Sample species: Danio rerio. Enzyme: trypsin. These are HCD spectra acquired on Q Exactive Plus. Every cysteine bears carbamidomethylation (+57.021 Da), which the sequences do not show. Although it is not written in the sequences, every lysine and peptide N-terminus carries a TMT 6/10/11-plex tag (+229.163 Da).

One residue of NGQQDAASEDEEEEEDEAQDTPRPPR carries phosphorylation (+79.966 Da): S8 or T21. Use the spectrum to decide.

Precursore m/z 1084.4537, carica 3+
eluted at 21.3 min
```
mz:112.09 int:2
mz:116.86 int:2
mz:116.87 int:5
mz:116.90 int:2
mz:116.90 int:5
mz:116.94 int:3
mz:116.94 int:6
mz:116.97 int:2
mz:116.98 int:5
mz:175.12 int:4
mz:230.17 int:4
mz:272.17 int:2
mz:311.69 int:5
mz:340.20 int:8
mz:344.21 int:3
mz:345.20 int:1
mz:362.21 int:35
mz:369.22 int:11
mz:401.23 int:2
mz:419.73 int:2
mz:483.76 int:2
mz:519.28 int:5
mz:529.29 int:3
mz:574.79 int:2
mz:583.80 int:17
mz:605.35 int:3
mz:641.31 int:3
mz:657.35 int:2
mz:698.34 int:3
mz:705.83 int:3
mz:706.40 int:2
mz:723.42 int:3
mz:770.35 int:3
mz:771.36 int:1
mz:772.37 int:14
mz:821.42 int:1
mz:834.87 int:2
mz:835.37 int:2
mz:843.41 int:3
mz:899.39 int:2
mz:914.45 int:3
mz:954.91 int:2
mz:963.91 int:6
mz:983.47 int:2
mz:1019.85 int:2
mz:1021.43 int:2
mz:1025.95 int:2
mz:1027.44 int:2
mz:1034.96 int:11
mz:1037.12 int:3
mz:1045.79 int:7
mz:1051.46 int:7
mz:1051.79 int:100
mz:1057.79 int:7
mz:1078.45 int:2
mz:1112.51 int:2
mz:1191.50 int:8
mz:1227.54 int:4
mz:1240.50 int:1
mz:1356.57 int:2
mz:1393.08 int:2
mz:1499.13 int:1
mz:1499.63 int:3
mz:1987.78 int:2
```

So it is S8: NGQQDAAS(+79.97)EDEEEEEDEAQDTPRPPR. S8, not T21, is consistent with y6++ at 362.21, y10++ at 583.80 and y16++ at 963.91.

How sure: near certain
Peak assignments:
1051.79 parent-H3PO4+++
362.21 y6++
583.80 y10++
772.37 b5+
369.22 y3+
1191.50 y21-H3PO4++
963.91 y16++
519.28 y9++
311.69 y5++
230.17 whole tag
1227.54 b10-H3PO4+
175.12 y1+
529.29 b3+
723.42 y6+
843.41 b6+
344.21 b1+
641.31 y11++
914.45 b7+
605.35 y5-NH3+
705.83 y12++
770.35 y13++
835.37 y14++ 13C
657.35 b4+
272.17 y2+
899.39 y15++
574.79 y10-H2O++
1021.43 y17++
983.47 b8-H3PO4+
1393.08 b23-H3PO4++
834.87 y14++
1112.51 b9-H3PO4+
1987.78 b16-H3PO4+
419.73 y7++
954.91 y16-H2O++
401.23 b2+
1078.45 parent-H2O+++
706.40 y6-NH3+
1356.57 b11-H3PO4+
483.76 y8++
112.09 imm(R-NH3)
821.42 y7-NH3+